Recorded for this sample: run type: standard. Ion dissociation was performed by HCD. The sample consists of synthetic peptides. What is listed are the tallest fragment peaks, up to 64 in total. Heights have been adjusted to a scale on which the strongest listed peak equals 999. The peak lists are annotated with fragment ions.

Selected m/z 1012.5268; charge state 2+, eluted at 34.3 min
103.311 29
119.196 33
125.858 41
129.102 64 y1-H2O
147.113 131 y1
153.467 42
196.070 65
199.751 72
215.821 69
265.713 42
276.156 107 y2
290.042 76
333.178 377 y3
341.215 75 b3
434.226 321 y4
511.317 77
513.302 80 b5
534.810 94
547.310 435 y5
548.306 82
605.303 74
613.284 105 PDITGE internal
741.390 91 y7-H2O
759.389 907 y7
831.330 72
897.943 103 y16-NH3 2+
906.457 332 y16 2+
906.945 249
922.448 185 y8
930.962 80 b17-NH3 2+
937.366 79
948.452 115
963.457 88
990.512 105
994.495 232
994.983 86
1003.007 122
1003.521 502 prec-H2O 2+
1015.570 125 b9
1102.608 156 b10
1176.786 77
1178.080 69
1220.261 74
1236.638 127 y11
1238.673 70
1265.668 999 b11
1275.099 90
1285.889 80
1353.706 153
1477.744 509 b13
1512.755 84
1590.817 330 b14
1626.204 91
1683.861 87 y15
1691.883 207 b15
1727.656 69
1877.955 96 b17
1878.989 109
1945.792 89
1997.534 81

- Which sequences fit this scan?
  VIQTAFQRASYPDITGEK
Est. probability: 99%

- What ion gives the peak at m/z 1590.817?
  m/z 1590.817 represents b14, namely the first 14 residues (VIQTAFQRASYPDI), charge 1+.